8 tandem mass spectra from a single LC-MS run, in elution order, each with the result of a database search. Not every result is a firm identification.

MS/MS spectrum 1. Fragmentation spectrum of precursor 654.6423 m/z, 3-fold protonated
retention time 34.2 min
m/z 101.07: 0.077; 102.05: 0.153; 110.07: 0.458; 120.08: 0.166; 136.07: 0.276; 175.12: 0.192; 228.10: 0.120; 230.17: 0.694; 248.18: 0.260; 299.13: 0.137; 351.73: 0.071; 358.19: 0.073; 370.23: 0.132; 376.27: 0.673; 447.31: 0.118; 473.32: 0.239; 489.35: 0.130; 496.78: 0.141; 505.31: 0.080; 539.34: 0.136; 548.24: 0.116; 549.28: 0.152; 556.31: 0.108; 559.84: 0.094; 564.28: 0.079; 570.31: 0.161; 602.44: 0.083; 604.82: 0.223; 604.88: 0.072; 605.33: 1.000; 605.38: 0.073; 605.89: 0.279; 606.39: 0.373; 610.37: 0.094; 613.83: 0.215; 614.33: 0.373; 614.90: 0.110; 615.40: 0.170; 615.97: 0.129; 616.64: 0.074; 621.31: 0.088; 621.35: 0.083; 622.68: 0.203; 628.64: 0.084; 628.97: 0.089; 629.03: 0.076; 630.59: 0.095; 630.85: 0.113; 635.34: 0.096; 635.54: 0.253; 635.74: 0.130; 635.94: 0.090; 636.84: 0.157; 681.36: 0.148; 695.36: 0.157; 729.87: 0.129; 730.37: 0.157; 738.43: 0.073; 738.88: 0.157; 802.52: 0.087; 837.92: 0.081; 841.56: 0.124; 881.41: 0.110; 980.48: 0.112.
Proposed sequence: [TMT6plex]-RPHFPQFSYSAS[Phospho]GTA
Posterior probability: 50%
Also possible: [TMT6plex]-RPHFPQFSYSASGT[Phospho]A (prob. 20%); [TMT6plex]-RPHFPQFSYS[Phospho]ASGTA (prob. 15%)
Organism: Danio rerio
Neutral mass: 1960.905 Da
Assignments (best match): 101.07 is Imm-Q, 110.07 is Imm-H, 120.08 is Imm-F, 136.07 is Imm-Y, 230.17 is tag ion, 496.78 is b6^2, 570.31 is b7^2, 604.82 is b8-H2O^2, 613.83 is b8^2, 695.36 is b9^2, 729.87 is b10-H2O^2, 730.37 is b10-H2O^2 isotope, 738.88 is b10^2

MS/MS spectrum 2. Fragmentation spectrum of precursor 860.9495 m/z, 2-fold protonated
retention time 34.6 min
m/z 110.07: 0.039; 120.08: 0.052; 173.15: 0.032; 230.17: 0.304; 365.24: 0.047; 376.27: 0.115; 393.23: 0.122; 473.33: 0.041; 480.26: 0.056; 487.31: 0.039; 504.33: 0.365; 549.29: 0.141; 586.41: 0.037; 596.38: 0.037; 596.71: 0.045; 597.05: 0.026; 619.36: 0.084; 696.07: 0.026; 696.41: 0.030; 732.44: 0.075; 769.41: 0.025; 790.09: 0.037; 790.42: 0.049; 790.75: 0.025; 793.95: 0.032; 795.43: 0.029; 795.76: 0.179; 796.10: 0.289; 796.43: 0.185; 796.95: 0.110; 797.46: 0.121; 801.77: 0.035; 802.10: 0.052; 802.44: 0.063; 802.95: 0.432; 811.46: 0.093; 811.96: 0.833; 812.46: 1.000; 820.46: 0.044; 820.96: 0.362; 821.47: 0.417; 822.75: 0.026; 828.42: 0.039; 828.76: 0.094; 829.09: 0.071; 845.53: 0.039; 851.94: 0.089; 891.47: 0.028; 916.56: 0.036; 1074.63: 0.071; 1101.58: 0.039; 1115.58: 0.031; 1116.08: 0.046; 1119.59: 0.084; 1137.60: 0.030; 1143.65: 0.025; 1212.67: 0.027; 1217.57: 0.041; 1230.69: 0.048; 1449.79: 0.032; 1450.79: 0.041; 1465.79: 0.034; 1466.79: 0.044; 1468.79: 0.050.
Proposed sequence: [TMT6plex]-YSS[Phospho]GTAIIDQK[TMT6plex]
Posterior probability: 99%
Monoisotopic mass: 1719.8850 Da
Organism: Danio rerio
Neutral mass: 1719.884 Da
Residues whose order the peaks leave open: G4-T5
Assignments: 230.17 is tag ion, 365.24 is a1, 376.27 is y1, 393.23 is b1, 480.26 is b2, 487.31 is y2-NH3, 504.33 is y2, 549.29 is b3-H3PO4, 619.36 is y3, 732.44 is y4, 811.96 is precursor-H3PO4^2, 812.46 is precursor-H3PO4^2 isotope, 845.53 is y5, 851.94 is precursor-H2O^2, 891.47 is b7-H3PO4, 916.56 is y6, 1074.63 is y8, 1119.59 is b9-H3PO4, 1143.65 is y9-H3PO4, 1217.57 is b9, 1230.69 is y10-H3PO4

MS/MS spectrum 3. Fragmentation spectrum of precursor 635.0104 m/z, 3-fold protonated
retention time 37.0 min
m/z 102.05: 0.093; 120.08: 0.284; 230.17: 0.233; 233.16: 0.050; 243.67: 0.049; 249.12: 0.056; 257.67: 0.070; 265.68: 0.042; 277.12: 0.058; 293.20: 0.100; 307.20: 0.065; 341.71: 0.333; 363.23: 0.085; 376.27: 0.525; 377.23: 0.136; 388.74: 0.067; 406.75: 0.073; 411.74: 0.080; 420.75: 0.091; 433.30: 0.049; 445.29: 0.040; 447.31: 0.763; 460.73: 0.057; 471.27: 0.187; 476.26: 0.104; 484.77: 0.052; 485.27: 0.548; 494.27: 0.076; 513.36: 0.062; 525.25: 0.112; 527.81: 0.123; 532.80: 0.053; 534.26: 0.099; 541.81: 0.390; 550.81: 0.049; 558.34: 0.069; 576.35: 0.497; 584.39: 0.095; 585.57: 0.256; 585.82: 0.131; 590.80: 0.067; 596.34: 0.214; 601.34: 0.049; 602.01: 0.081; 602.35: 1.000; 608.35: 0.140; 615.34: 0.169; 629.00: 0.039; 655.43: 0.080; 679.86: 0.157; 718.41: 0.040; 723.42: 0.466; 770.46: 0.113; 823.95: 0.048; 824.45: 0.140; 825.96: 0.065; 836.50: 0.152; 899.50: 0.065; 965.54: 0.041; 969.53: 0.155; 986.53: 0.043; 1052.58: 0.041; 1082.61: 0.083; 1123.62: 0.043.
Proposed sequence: [TMT6plex]-RQVS[Phospho]ASELFEAK[TMT6plex]
Posterior probability: 99%
Monoisotopic mass: 1902.0018 Da
Organism: Danio rerio
Neutral mass: 1902.009 Da
Residues whose order the peaks leave open: R1-Q2
Assignments: 102.05 is Imm-E, 120.08 is Imm-F, 230.17 is tag ion, 249.12 is int FE-CO, 257.67 is b2^2, 277.12 is int FE, 307.20 is b3^2, 341.71 is b4-H3PO4^2, 376.27 is y1, 377.23 is b5-H3PO4^2, 420.75 is b6-H3PO4^2, 447.31 is y2, 460.73 is b6-H2O^2, 485.27 is b7-H3PO4^2, 525.25 is b7-H2O^2, 534.26 is b7^2, 541.81 is b8-H3PO4^2, 558.34 is y3-H2O, 576.35 is y3, 590.80 is b8^2, 602.35 is precursor-H3PO4^3, 615.34 is b9-H3PO4^2, 629.00 is precursor-H2O^3, 679.86 is b10-H3PO4^2, 723.42 is y4, 836.50 is y5, 965.54 is y6, 969.53 is b7-H3PO4, 1052.58 is y7, 1082.61 is b8-H3PO4, 1123.62 is y8

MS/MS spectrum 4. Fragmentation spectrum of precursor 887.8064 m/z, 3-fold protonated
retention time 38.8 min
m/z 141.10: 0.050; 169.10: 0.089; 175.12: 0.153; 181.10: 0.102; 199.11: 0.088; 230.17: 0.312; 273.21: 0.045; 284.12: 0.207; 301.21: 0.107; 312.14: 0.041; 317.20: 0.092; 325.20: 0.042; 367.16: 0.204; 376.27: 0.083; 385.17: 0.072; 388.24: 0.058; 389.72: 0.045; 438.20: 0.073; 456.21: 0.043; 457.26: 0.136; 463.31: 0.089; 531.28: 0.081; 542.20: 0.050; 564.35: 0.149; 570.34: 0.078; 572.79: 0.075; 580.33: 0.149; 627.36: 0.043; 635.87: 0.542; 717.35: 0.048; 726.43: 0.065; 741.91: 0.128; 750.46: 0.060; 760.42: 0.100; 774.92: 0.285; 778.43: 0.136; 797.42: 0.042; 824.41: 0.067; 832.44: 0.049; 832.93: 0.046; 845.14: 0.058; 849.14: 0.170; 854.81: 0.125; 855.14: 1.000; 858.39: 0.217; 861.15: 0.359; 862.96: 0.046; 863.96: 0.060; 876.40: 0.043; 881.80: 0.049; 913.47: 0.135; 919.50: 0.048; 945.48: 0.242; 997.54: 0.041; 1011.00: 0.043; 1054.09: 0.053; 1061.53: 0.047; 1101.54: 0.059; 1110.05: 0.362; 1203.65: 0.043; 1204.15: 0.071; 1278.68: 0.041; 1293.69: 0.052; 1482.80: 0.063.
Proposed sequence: [TMT6plex]-ASS[Phospho]LGVLNQPDK[TMT6plex]PVGELNER
Posterior probability: 95%
Monoisotopic mass: 2660.3940 Da
Organism: Danio rerio
Neutral mass: 2660.397 Da
Residues whose order the peaks leave open: G5-V6, N8-Q9, P10-D11, P13-V14, G15-E16, L17-E19
Assignments: 175.12 is y1, 230.17 is tag ion, 273.21 is a1, 301.21 is b1, 388.24 is b2, 457.26 is b3-H3PO4, 531.28 is y4, 570.34 is b4-H3PO4, 627.36 is b5-H3PO4, 635.87 is y9^2, 717.35 is y6, 726.43 is b6-H3PO4, 741.91 is y11^2, 797.42 is y12-NH3^2, 824.41 is b6, 855.14 is precursor-H3PO4^3, 862.96 is y13^2, 881.80 is precursor-H2O^3, 913.47 is y8, 919.50 is y14^2, 997.54 is y16^2, 1054.09 is y17^2, 1293.69 is b11-H3PO4, 1482.80 is y11

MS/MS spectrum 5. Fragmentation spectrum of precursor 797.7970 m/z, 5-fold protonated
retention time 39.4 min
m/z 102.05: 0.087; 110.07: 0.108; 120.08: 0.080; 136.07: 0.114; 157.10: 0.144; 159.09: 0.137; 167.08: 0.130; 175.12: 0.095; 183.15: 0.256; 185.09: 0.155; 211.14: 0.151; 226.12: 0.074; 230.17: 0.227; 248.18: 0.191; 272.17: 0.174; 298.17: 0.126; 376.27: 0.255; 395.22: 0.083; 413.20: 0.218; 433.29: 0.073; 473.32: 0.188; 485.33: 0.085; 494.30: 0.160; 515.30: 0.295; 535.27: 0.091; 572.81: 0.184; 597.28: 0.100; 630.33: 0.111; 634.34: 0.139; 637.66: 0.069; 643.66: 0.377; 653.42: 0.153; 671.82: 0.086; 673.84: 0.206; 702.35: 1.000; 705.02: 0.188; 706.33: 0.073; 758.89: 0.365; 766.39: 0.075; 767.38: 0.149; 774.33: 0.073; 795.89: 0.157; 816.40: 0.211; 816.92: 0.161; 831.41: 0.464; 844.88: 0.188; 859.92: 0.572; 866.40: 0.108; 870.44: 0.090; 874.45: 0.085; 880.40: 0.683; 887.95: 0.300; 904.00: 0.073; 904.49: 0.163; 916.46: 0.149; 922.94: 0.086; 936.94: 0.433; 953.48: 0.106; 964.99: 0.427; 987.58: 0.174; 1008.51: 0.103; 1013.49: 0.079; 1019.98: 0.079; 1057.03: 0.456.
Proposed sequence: [TMT6plex]-VRPAPPAS[Phospho]PC[Carbamidomethyl]SSDGALPSPLSDLGSDDSGGAQRPK[TMT6plex]
Posterior probability: 99%
Monoisotopic mass: 3983.9454 Da
Organism: Danio rerio
Neutral mass: 3983.949 Da
Residues whose order the peaks leave open: V1-R2, P3-A4, P5-C10, S11-G14, S28-R33
Assignments: 157.10 is int PS-CO, 167.08 is int PS-H2O, 183.15 is int LP-CO, 185.09 is int PS, 211.14 is int LP, 230.17 is tag ion, 298.17 is int LPS, 376.27 is y1, 395.22 is int LPSP, 413.20 is int PLSD, 473.32 is y2, 485.33 is b2, 494.30 is b8-H3PO4^2, 515.30 is y8^2, 572.81 is y9^2, 597.28 is int PSPLSD, 630.33 is y10^2, 643.66 is y17^3, 653.42 is b4, 671.82 is b10^2, 673.84 is y11^2, 702.35 is y12^2, 705.02 is y19^3, 706.33 is b11-H2O^2, 758.89 is y13^2, 767.38 is b13-H3PO4^2, 795.89 is b14-H3PO4^2, 816.40 is y14^2, 831.41 is b15-H3PO4^2, 844.88 is b14^2, 859.92 is y15^2, 880.40 is b15^2, 887.95 is b16-H3PO4^2, 916.46 is y16^2, 936.94 is b16^2, 964.99 is y17^2, 987.58 is b8-H3PO4, 1008.51 is y18^2, 1019.98 is b18-H2O^2, 1057.03 is y19^2

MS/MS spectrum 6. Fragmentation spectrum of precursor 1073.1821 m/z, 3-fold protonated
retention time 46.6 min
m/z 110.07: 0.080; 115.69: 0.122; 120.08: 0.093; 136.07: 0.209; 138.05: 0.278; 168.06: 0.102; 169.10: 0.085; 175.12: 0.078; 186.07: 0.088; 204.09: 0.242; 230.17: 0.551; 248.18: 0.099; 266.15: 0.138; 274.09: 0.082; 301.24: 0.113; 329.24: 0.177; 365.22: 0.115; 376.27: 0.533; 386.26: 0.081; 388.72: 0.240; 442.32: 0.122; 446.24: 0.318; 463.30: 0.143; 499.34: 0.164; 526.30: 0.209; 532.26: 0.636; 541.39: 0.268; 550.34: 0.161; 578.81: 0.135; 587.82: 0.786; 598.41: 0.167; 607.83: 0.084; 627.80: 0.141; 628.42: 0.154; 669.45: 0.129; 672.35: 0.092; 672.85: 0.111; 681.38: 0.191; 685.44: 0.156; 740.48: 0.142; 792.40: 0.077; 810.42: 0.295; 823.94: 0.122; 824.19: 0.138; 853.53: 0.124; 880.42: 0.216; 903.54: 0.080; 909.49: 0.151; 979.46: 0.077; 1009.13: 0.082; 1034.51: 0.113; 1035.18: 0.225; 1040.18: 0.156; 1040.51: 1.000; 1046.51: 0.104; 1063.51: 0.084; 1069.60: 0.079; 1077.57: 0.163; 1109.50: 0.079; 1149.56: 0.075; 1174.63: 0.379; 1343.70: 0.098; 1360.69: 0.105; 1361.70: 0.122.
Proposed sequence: [TMT6plex]-VGLVAAYSGDS[Phospho]EPEELIDGDDREDK[TMT6plex]
Posterior probability: 85%
Also possible: [TMT6plex]-VGLVAAYS[Phospho]GDSEPEELIDGDDREDK[TMT6plex] (prob. 15%)
Monoisotopic mass: 3216.5117 Da
Organism: Danio rerio
Neutral mass: 3216.524 Da
Residues whose order the peaks leave open: S8-E12, P13-D18, G19-D20, R22-D24
Assignments (best match): 136.07 is Imm-Y, 230.17 is tag ion, 301.24 is a1, 329.24 is b1, 376.27 is y1, 386.26 is b2, 388.72 is y4^2, 446.24 is y5^2, 499.34 is b3, 532.26 is y7^2, 598.41 is b4, 669.45 is b5, 740.48 is b6, 880.42 is y13^2, 903.54 is b7, 979.46 is y15-H3PO4^2, 1040.51 is precursor-H3PO4^3, 1063.51 is y7, 1360.69 is b12-H3PO4
Apparently also in the isolation window: [TMT6plex]-VLVSGPATDYEVNGT[Phospho]DDPPAVEMSSK[TMT6plex], 3+, precursor 1072.85. Ions: 442.32 is b2, 463.30 is y2, 541.39 is b3, 550.34 is y3, 628.42 is b4, 681.38 is y4, 685.44 is b5, 810.42 is y5, 853.53 is b7, 909.49 is y6, 1069.60 is b9, 1077.57 is y8, 1174.63 is y9, 1361.70 is b11

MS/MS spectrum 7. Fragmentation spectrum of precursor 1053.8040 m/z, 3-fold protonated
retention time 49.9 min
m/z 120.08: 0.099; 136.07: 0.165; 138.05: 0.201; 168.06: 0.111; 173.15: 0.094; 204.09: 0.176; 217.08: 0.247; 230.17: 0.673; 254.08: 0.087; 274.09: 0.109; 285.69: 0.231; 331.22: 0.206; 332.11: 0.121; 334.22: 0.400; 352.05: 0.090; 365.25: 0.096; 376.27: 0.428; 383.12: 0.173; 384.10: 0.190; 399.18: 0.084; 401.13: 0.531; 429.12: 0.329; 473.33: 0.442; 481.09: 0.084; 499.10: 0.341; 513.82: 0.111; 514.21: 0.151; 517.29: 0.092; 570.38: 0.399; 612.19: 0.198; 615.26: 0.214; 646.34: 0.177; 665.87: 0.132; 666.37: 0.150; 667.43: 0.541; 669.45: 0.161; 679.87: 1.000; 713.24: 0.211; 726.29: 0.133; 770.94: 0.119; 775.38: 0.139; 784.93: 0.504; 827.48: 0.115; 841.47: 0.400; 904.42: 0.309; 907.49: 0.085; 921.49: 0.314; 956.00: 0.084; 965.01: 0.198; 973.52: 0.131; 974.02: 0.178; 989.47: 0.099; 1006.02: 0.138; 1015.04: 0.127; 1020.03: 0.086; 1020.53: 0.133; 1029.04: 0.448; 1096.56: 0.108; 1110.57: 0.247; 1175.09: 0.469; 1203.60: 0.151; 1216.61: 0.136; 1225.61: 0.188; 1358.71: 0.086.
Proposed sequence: [TMT6plex]-TWEEEPK[TMT6plex]PLLC[Carbamidomethyl]SQYETLS[Phospho]DS[Phospho]E
Posterior probability: 98%
Monoisotopic mass: 3158.3850 Da
Organism: Danio rerio
Neutral mass: 3158.390 Da
Residues whose order the peaks leave open: P6-K7, P8-L9, L17-E21
Assignments: 136.07 is Imm-Y, 217.08 is y2-H3PO4, 230.17 is tag ion, 331.22 is b1, 332.11 is y3-H3PO4, 499.10 is y4-H3PO4, 517.29 is b2, 612.19 is y5-H3PO4, 646.34 is b3, 679.87 is b7^2, 713.24 is y6-H3PO4, 775.38 is b4, 784.93 is b9^2, 841.47 is b10^2, 904.42 is b5, 921.49 is b11^2, 956.00 is b12-H2O^2, 965.01 is b12^2, 1020.03 is b13-H2O^2, 1020.53 is b13-H2O^2 isotope, 1029.04 is b13^2, 1110.57 is b14^2, 1175.09 is b15^2, 1216.61 is b16-H2O^2, 1225.61 is b16^2, 1358.71 is b7

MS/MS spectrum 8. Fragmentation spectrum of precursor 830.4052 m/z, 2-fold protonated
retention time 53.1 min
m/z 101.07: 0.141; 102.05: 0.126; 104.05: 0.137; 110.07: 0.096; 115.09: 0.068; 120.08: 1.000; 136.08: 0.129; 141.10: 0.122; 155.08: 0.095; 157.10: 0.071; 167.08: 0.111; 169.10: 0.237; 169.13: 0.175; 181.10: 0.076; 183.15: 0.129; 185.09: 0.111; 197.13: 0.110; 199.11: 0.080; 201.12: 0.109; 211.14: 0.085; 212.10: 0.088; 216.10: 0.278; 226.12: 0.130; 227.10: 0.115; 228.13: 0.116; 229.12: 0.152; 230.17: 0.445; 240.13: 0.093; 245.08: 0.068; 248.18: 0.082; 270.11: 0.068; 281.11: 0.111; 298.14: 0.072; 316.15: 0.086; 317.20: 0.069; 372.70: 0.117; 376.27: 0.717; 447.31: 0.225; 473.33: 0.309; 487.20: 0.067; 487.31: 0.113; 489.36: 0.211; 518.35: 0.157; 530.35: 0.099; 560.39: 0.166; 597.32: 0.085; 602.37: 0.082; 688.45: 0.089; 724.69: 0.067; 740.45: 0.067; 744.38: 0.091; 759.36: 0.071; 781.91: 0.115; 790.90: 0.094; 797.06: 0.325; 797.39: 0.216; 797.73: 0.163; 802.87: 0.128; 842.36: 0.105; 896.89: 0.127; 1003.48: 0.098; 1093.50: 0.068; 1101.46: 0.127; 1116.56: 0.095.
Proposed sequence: [TMT6plex]-SPS[Phospho]FNMQIISQV
Posterior probability: 85%
Monoisotopic mass: 1658.7942 Da
Organism: Danio rerio
Neutral mass: 1658.796 Da
Residues whose order the peaks leave open: P2-N5, M6-Q7, I8-V12
Assignments: 101.07 is Imm-Q, 104.05 is Imm-M, 120.08 is Imm-F, 228.13 is y2-H2O, 229.12 is y2-NH3, 230.17 is tag ion, 316.15 is y3-NH3, 317.20 is b1, 744.38 is b5-H3PO4, 842.36 is b5, 1003.48 is b7-H3PO4, 1101.46 is b7, 1116.56 is b8-H3PO4

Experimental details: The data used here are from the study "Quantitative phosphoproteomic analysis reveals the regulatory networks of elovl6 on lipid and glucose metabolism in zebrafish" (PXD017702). Species sampled: Danio rerio. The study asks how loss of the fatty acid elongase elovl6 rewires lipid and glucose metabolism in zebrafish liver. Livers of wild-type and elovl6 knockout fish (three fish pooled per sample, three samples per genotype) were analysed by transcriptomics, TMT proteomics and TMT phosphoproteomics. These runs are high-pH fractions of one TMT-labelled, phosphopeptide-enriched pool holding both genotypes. Sample details: material: liver; extract: IMAC phosphopeptide enrichment; tmt mix: wild type and elovl6 knockout livers. Enzymatic digestion was performed using trypsin. Fragmentation by HCD; spectra measured on Q Exactive Plus.